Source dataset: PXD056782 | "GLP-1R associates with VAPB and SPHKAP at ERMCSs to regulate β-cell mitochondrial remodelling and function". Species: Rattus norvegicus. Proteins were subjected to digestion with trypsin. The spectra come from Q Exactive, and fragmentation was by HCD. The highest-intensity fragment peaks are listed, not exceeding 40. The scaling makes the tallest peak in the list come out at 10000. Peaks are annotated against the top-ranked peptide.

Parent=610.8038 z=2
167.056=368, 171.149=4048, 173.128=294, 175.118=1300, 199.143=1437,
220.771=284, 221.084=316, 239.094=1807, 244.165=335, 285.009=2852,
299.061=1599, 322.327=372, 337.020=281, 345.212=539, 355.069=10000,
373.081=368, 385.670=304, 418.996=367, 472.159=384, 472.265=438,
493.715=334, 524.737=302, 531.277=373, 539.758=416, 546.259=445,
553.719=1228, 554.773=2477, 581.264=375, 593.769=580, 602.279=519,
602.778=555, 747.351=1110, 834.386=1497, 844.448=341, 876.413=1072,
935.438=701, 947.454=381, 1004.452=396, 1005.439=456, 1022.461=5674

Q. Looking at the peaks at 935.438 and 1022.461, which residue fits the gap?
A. Taking the difference yields 87.023, in agreement with serine (S), residue mass 87.032.

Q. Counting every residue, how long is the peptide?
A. It contains 12 residues.

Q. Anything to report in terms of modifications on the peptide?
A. Nope.

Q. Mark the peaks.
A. [(244.165, "y2 +PK"), (345.212, "y3 +T"), (747.351, "y7"), (834.386, "y8 +S"), (935.438, "y9 +T"), (1022.461, "y10 +S"), (199.143, "b2 +VV"), (531.277, "b6"), (1004.452, "y10-H2O"), (1005.439, "y10-NH3"), (171.149, "a2")]

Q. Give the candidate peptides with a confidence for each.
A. VVSTSGTEDTPK - 99%

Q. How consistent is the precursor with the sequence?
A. Computed m/z 610.8039, giving -0.1 ppm error.

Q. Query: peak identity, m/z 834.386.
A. The ion y8 gives the peak at m/z 834.386; it corresponds to the last 8 residues (SGTEDTPK), charge 1+.

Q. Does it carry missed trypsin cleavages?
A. There are none.

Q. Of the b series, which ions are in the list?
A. b2 and b6.